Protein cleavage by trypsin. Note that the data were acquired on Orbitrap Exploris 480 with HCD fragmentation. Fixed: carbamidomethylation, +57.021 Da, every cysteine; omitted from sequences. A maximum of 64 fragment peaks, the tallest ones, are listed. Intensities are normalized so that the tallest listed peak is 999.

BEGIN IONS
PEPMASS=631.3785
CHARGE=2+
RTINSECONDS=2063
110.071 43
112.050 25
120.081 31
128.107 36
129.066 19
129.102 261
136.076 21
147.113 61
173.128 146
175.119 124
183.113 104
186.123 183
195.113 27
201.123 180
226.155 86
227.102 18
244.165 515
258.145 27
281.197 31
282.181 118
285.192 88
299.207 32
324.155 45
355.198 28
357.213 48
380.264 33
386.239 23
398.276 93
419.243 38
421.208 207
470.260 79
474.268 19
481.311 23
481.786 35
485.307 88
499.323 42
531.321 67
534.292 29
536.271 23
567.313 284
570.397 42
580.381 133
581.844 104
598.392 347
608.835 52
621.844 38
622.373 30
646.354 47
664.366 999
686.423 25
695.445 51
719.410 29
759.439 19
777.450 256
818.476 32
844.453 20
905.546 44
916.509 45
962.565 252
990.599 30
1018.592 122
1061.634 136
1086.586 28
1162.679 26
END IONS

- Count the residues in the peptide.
  Length: 12 residues.

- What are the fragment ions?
  147.113 → y1 +K
244.165 → y2 +P
470.260 → y4 +PE
567.313 → y5 +P
664.366 → y6 +P
777.450 → y7 +L
905.546 → y8 +K
962.565 → y9 +G
481.786 → y9++
1061.634 → y10 +V
531.321 → y10++
1162.679 → y11 +T
581.844 → y11++
201.123 → b2 +VT
357.213 → b4 +VG
485.307 → b5 +K
598.392 → b6 +L
695.445 → b7 +P
1018.592 → b10 +PPE
129.102 → y1-H2O
226.155 → y2-H2O
355.198 → y3-H2O
646.354 → y6-H2O
759.439 → y7-H2O
183.113 → b2-H2O
282.181 → b3-H2O
580.381 → b6-H2O
173.128 → a2
570.397 → a6
990.599 → a10
622.373 → precursor-H2O++
186.123 → internal-GK
195.113 → internal-PP
227.102 → internal-PE
258.145 → internal-TVG
285.192 → internal-VGK
299.207 → internal-GKL
324.155 → internal-PPE
386.239 → internal-TVGK
398.276 → internal-VGKL
421.208 → internal-PPPE

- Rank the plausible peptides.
  VTVGKLPPPEPK
Confidence: confident, 99%

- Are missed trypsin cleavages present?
  1 (after K5).

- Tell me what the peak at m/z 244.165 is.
  The signal at m/z 244.165 is annotated y2: the last 2 residues (PK), charge 1+.